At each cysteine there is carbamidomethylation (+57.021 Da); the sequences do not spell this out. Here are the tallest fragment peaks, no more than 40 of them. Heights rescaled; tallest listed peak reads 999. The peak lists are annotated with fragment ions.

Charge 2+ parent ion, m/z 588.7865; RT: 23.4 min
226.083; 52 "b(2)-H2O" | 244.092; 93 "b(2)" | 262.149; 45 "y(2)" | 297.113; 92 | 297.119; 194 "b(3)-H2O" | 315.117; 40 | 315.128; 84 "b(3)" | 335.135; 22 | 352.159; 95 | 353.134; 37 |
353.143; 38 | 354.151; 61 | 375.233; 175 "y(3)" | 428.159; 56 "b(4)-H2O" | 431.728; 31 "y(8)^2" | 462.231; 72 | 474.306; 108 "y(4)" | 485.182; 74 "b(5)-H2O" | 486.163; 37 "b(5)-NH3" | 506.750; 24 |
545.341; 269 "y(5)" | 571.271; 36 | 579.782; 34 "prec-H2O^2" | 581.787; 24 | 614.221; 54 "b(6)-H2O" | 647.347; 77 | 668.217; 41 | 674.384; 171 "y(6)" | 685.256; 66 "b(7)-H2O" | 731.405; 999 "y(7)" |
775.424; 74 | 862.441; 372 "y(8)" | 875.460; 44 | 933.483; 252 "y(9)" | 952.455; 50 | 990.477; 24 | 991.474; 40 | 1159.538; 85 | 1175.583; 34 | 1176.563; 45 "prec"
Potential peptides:
#1 ENAMGEAVISR (prob. 99%)
Modifications: none
Formula: C47H81N15O18S
Mass error: -1.7 ppm
Share of listed intensity explained: 76%
Bonds covered: 8 of 10
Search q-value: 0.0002
Source protein: 30S ribosomal protein S1 (CCNA_03702, A0A0H3CCW5)
Location: 86-96
Taxon: Caulobacter vibrioides
Measured neutral mass: 1175.558 Da
Peptide ends: one end was not made by the enzyme
Residues whose order the peaks leave open: E1-N2, S10-R11

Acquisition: In terms of species, the sample is from Caulobacter vibrioides NA1000. The sample: strain: NA1000; medium: PYE. Peptides were generated by digestion with trypsin. Data acquired on timsTOF Pro.